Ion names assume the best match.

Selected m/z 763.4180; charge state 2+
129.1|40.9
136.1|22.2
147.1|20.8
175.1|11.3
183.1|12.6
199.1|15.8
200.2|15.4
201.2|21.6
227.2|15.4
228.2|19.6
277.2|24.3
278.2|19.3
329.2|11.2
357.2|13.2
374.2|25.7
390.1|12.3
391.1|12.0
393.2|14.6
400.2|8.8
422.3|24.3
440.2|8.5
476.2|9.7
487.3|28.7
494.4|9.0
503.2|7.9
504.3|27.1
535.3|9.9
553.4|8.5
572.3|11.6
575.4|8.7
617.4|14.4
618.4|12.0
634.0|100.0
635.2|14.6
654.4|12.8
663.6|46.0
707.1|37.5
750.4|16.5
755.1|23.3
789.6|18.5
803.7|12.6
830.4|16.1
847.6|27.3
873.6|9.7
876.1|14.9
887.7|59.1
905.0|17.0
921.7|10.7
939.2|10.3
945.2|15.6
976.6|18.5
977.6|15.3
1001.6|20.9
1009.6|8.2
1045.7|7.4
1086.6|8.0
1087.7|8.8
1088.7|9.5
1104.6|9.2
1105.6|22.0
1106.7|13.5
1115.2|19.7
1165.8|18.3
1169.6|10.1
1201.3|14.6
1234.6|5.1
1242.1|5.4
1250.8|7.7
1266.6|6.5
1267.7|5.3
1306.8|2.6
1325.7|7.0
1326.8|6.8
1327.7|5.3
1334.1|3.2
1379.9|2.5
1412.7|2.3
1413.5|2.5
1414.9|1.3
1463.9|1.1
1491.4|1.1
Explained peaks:
663.6	y5 or y11^2+
129.1	y1-H2O
707.1	y12^2+
847.6	y7
422.3	y3
136.1	imm(Y)
1105.6	y9
201.2	b2
147.1	y1
976.6	y8
750.4	b7
393.2	a4
1106.7	y9 M+1
183.1	b2-H2O
535.3	y4
1104.6	b10
1087.7	b10-NH3 or y9-H2O
1086.6	b10-H2O
1250.8	y10-H2O
1325.7	y11
1326.8	y11 M+1
1234.6	b11-NH3
1379.9	b12
1412.7	y12
Sequences that fit: {"LSGYEEALKIFQK": "99%"}
PTMs: none; Calculated mass: 1524.8188 Da; Precursor error: +1.7 ppm; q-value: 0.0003; Observed mass: 1524.821 Da; Residues whose order the peaks leave open: G3-Y4, L8-K9, F11-Q12

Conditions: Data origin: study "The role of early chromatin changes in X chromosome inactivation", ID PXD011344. The biological material was derived from Mus musculus. Sample conditions: strain: TX1072 female embryonic stem cell line or derived clone; material: embryonic stem cell nuclear extract; extract: anti-FLAG immunoprecipitation, on-bead digest. Protease used: trypsin. Data were collected with HCD fragmentation on Orbitrap Fusion. Low-resolution MS/MS; allow 0.5 m/z on fragment masses.